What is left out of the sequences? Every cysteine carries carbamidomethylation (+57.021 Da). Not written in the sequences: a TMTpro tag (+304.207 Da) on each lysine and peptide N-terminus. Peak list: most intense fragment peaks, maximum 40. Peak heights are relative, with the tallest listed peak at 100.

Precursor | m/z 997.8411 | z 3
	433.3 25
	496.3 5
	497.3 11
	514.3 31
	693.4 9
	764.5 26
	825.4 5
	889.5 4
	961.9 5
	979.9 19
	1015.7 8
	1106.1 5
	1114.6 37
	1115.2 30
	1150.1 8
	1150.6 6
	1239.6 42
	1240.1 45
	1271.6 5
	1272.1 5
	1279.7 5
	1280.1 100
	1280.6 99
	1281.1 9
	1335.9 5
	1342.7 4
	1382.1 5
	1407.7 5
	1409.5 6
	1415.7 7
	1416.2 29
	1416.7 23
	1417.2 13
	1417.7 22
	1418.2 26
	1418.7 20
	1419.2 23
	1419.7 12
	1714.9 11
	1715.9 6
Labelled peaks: y5 = 514.3 | y15++ = 825.4 | y20++ = 1114.6 | y21++ +A = 1150.1 | y23++ +PY = 1280.1 | b1 +Q = 433.3 | b3 +PY = 693.4 | b4 +A = 764.5 | b9 = 1342.7 | b19++ = 1239.6 | b23++ = 1409.5 | y5-H2O = 496.3 | y5-NH3 = 497.3 | y12-NH3 = 1279.7 | y13-NH3 = 1407.7
Peptide call: QPYAPPQQQPQQPGPRPYDQGPGR
Estimated probability: 0.90
Runners-up: nothing close
Mods: only the fixed ones | Precursor error: -1.9 ppm | Share of listed intensity explained: 42% | Backbone bonds with an ion: 6 of 23 | Protein match: Multi-component regulatory system-7 (KY5_5716c, A0A291QGX5) | Order taken from the database: P2-Y3, P5-Q9, P10-D19, Q20-G23

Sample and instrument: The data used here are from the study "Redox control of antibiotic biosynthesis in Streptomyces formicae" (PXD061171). Species of origin: Streptomyces formicae. The sample: material: whole-cell biomass; medium: SFM agar; time: 5 days growth. Proteins were cut into peptides with trypsin. Spectra were recorded on Orbitrap Eclipse using CID fragmentation. Expect fragment mass errors of up to 0.5 m/z.